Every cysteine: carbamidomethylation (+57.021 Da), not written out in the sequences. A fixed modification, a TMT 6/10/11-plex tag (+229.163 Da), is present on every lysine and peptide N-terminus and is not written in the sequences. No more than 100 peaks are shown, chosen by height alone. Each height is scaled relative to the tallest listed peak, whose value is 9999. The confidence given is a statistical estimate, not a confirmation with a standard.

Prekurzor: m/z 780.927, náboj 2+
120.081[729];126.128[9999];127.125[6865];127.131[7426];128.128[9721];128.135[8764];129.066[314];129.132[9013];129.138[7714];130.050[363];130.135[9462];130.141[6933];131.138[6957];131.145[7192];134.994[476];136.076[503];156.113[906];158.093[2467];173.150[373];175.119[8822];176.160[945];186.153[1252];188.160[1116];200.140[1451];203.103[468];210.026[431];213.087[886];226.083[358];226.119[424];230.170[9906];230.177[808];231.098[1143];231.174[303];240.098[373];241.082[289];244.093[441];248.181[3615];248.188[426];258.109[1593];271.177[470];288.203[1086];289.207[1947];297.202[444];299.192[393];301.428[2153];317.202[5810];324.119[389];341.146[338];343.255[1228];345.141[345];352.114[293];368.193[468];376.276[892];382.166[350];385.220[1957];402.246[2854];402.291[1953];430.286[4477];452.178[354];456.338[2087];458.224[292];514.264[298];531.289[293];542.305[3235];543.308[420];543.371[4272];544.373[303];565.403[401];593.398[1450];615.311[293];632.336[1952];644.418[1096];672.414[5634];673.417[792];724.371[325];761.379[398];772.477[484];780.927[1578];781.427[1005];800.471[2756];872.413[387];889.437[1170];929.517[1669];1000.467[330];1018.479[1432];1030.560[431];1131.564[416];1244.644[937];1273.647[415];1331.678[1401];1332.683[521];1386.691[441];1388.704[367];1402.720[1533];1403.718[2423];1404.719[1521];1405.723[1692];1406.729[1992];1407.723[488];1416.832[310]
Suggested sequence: SLLEQETENLR [99%]
Modifications: only the fixed ones
Elemental formula: C63[13C]4H114N17[15N]O24
Share of listed intensity explained: 80%
Bonds covered: 10 of 10
Taxon: Mus musculus
What each peak is: 126.128 -> reporter | 230.170 -> cleaved tag | 128.128 -> reporter | 130.135 -> reporter | 129.132 -> reporter | 175.119 -> y1+ | 128.135 -> reporter | 129.138 -> reporter | 127.131 -> reporter | 131.145 -> reporter | 131.138 -> reporter | 130.141 -> reporter | 127.125 -> reporter | 317.202 -> b1+ | 672.414 -> b4+ | 430.286 -> b2+ | 543.371 -> b3+ | 402.246 -> y3+ | 800.471 -> b5+ | 158.093 -> y1-NH3+ | 385.220 -> y3-NH3+ | 402.291 -> a2+ | 632.336 -> y5+ | 289.207 -> a1+ | 929.517 -> b6+ | 258.109 -> int(EQ) | 780.927 -> p++ | 1018.479 -> y8+ | 889.437 -> y7+ | 231.098 -> int(ET) | 644.418 -> a4+ | 288.203 -> y2+ | 781.427 -> p++ isotope | 1244.644 -> y10+ | 213.087 -> int(ET-H2O) | 673.417 -> b4+ isotope | 772.477 -> a5+ | 271.177 -> y2-NH3+ | 203.103 -> int(ET-CO) | 244.093 -> int(EN) | 1030.560 -> b7+ | 1131.564 -> y9+ | 1273.647 -> b9+ | 761.379 -> y6+ | 872.413 -> y7-NH3+ | 240.098 -> int(EQ-H2O) | 226.083 -> int(EN-H2O) | 345.141 -> int(TEN) | 1000.467 -> y8-H2O+ | 231.174 -> cleaved tag isotope | 544.373 -> b3+ isotope | 514.264 -> y4-NH3+ | 615.311 -> y5-NH3+ | 531.289 -> y4+ | 458.224 -> int(TENL)

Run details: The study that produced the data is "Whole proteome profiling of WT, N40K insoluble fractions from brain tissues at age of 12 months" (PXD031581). Sample origin: Mus musculus. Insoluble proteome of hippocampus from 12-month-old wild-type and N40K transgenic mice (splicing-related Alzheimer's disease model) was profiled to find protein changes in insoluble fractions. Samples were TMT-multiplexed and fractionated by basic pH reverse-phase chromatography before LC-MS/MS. Sample conditions: run type: fraction series; material: hippocampus; time: 12 months of age; extract: RIPA-insoluble fraction (8 M urea, 2% SDS); tmt mix: wild type and N40K transgenic; fraction: 33. Proteolytic enzyme: trypsin. MS2 spectra: HCD, acquired on Q Exactive HF.